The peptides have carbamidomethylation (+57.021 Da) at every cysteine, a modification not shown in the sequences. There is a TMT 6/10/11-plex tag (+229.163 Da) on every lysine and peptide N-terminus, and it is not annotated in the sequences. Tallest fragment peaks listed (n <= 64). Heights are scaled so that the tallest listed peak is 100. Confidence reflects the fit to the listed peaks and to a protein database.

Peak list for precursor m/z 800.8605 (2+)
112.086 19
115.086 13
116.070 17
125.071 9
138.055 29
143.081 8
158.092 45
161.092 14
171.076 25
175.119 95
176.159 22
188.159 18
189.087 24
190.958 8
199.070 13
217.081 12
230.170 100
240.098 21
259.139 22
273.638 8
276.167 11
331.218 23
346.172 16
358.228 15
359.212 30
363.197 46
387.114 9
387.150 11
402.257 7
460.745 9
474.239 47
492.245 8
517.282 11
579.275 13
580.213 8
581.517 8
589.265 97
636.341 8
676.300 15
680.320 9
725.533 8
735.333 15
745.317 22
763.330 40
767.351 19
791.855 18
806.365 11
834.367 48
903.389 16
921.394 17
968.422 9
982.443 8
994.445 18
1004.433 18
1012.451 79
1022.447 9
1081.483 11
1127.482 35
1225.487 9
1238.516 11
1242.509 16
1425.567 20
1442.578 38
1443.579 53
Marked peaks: 175.12: y1, 276.17: y2, 363.20: y3, 492.25: y4, 579.28: y5, 680.32: y6, 767.35: y7, 1012.45: y10, 1127.48: y11, 1242.51: y12, 359.21: b1, 474.24: b2, 589.27: b3, 676.30: b4, 763.33: b5, 834.37: b6, 921.39: b7, 1022.45: b8, 1238.52: b10, 158.09: y1-NH3, 259.14: y2-NH3, 346.17: y3-NH3, 994.45: y10-H2O, 1225.49: y12-NH3, 745.32: b5-H2O, 903.39: b7-H2O, 1004.43: b8-H2O, 331.22: a1, 735.33: a5, 791.86: precursor-H2O^2+, 161.09: int ST-CO, 171.08: int ST-H2O, 189.09: int ST, 199.07: int SQ[Deamidated]-H2O, 217.08: int SQ[Deamidated], 112.09: imm R-NH3, 230.17: tag ion
Candidate: EDDSSASTSQ[Deamidated]STR
Match confidence: very high
Competing matches: n/a
Modifications: deamidation on Q10
Chemical formula: C58[13C]4H102N17[15N]O31
Matched intensity: 73%
Bond coverage: 12 of 12
Order taken from the database: none

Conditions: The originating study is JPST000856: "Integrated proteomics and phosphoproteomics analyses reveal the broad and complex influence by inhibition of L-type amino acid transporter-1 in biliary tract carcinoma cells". The sample was obtained from Homo sapiens. The sample: strain: KKU-100; material: biliary tract cancer cells; extract: whole proteome. The protease here was trypsin. Source instrument: Q Exactive.